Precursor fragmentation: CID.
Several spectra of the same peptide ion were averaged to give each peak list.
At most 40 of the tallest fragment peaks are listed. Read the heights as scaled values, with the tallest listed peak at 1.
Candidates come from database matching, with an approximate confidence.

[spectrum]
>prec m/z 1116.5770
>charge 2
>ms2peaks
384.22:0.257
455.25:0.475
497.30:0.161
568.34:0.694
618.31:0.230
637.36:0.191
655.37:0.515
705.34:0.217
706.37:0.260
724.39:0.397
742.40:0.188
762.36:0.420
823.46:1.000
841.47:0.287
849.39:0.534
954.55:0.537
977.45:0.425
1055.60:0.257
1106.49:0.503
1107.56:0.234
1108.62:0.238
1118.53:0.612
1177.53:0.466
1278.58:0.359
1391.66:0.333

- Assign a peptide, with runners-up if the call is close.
  AAAVAALSSVLTAEQSGSSENLR
P(correct): 99%

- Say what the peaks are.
  618.31 is y5+, 705.34 is y6+ +S, 762.36 is y7+ +G, 849.39 is y8+ +S, 977.45 is y9+ +Q, 1106.49 is y10+ +E, 1177.53 is y11+ +A, 1278.58 is y12+ +T, 1391.66 is y13+ +L, 384.22 is b5+, 455.25 is b6+ +A, 568.34 is b7+ +L, 655.37 is b8+ +S, 742.40 is b9+ +S, 841.47 is b10+ +V, 954.55 is b11+ +L, 1055.60 is b12+ +T, 637.36 is b8-H2O+, 724.39 is b9-H2O+, 823.46 is b10-H2O+, 1108.62 is b13-H2O+, 1107.56 is precursor-H2O++

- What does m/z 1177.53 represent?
  Peak m/z 1177.53 -> y11+: the last 11 residues (AEQSGSSENLR), charge 1+.